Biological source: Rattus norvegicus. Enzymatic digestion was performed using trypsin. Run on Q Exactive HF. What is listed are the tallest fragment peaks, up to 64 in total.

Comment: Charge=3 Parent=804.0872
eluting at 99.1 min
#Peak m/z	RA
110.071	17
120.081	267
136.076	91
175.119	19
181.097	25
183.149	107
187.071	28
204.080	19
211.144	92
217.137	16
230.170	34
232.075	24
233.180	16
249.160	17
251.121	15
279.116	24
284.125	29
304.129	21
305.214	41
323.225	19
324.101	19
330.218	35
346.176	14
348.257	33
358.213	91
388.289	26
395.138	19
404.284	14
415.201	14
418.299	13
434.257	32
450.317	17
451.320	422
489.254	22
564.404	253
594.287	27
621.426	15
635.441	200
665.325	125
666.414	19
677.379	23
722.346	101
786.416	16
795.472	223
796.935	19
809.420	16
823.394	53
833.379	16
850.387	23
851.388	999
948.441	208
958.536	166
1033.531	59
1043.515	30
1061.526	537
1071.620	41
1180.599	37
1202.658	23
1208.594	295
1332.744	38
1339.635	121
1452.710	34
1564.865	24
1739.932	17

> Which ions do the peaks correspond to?
b_5: 851.388
b_7: 1061.526
y_1: 451.320
b_8: 1208.594
imm. F: 120.081
y_2: 564.404
y_4: 795.472
b_6: 948.441
y_3: 635.441
y_5: 958.536
b_3: 665.325
b_9: 1339.635
int. PL-CO: 183.149
b_4: 722.346
int. PL: 211.144
imm. Y: 136.076
int. PLF: 358.213
a_7: 1033.531
a_5: 823.394
y_6: 1071.620
intact tag: 305.214
a_8: 1180.599
b_10: 1452.710
b_1: 434.257
b_7-H2O: 1043.515
int. GEP: 284.125
int. GE: 187.071
b_2: 594.287
int. FM: 279.116
int. C(+57.02)A: 232.075
y_7: 1202.658
int. PLFM: 489.254
int. YC(+57.02): 324.101
int. C(+57.02)A-CO: 204.080
int. YC(+57.02)A: 395.138
b_5-H2O: 833.379
int. FM-CO: 251.121

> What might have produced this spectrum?
(+304.21)-EC(+57.02)AGEPLFMLYC(+57.02)AIK(+304.21)
Conf.: 0.99
Alternative assignments: none found